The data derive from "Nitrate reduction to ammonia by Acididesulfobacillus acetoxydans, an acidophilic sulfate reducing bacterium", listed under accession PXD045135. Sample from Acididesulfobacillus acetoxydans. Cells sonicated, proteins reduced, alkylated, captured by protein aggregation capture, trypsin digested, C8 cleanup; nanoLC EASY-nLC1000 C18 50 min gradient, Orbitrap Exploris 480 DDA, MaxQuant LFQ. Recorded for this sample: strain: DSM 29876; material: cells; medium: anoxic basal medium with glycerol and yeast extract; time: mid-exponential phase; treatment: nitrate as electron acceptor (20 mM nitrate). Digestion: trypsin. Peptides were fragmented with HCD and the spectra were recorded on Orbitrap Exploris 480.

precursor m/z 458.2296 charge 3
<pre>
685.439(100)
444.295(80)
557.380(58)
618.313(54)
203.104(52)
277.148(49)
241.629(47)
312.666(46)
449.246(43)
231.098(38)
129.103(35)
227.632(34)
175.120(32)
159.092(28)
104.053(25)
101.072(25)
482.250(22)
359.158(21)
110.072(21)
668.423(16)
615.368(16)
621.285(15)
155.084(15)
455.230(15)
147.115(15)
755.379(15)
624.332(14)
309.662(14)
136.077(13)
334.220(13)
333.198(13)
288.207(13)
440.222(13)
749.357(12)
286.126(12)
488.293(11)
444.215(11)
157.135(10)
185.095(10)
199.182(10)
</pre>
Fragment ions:
* 147.12 = y1
* 333.20 = y2
* 618.31 = y5
* 309.66 = y5^2+
* 749.36 = y6
* 482.25 = b4
* 241.63 = b4^2+
* 277.15 = b5^2+
* 624.33 = b6
* 312.67 = b6^2+
* 755.38 = b7
* 455.23 = b9^2+
* 129.10 = y1-H2O
* 286.13 = MPG internal
* 104.05 = imm(M)
* 110.07 = imm(H)
* 159.09 = imm(W)
Ranked matches: {"RTSHAAMPGMWK": "confident"}
Modified residues: none; Formula: C59H93N19O15S2; Theoretical neutral mass: 1371.6540 Da; Matched intensity: 40%; Bond coverage: 7 of 11; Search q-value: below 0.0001; Protein match: Hexuronate transporter (DEACI_1743, A0A8S0WHB7); Location: 222-233
Probably co-isolated: TEQIGVIR/2 at m/z 458.27, with y1 175.12, b2 231.10, y2 288.21, b3 359.16, y4 444.30, y5 557.38, y6 685.44